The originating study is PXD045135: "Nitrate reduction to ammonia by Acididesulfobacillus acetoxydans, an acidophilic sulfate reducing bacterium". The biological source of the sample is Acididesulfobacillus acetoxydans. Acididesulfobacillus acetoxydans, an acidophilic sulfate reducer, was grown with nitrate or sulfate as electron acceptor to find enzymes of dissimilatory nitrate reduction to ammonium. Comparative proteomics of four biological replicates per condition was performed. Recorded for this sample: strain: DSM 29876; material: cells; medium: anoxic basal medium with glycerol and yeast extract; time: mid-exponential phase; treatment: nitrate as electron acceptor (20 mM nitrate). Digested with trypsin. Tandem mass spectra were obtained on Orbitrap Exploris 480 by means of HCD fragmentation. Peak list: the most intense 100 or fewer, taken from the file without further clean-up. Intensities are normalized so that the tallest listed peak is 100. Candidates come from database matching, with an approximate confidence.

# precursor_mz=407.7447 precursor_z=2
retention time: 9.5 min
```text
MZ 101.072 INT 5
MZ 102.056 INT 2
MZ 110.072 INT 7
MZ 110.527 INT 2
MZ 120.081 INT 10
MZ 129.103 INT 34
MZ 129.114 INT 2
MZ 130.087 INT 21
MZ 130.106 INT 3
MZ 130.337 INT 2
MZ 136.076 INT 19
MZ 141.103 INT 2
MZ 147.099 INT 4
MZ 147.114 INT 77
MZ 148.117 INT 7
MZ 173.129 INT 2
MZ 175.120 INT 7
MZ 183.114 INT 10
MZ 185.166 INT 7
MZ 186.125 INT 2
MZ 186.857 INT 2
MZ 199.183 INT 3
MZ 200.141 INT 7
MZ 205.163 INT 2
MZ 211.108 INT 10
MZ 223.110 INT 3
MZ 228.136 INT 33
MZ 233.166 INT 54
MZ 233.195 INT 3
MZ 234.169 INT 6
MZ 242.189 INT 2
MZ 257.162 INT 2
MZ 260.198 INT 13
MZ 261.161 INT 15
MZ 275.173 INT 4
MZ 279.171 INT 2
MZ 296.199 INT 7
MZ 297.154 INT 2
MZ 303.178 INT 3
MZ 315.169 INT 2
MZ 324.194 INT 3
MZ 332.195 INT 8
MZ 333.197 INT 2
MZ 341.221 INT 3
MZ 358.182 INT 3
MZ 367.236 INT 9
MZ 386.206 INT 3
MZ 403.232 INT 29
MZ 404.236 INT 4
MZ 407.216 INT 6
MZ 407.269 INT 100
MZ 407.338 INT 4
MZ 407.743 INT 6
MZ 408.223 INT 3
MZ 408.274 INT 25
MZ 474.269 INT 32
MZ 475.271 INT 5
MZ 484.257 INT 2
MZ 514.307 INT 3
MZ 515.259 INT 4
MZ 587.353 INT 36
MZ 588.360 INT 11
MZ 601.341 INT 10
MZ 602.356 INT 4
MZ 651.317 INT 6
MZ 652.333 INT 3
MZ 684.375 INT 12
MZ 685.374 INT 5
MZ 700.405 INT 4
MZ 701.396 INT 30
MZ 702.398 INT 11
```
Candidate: LNLAAGQK
How sure: almost certain, 99%
Other candidates: none
PTMs: none; Elemental formula: C35H63N11O11; Backbone bonds with an ion: 7 of 7; Protein match: Circadian input-output histidine kinase CikA (DEACI_0732, A0A8S0WEF9); Species: Acididesulfobacillus acetoxydans
Peak labels: 147.114: y1 +K; 275.173: y2 +Q; 332.195: y3 +G; 403.232: y4 +A; 474.269: y5 +A; 587.353: y6 +L; 701.396: y7 +N; 228.136: b2 +LN; 341.221: b3 +L; 129.103: y1-H2O; 130.087: y1-NH3; 257.162: y2-H2O; 315.169: y3-NH3; 386.206: y4-NH3; 684.375: y7-NH3; 211.108: b2-NH3; 324.194: b3-NH3; 200.141: a2; 407.743: precursor(2+); 101.072: imm(Q); 130.106: y1-H2O isotope; 148.117: y1 isotope; 333.197: y3 isotope; 404.236: y4 isotope; 475.271: y5 isotope; 588.360: y6 isotope; 685.374: y7-NH3 isotope; 702.398: y7 isotope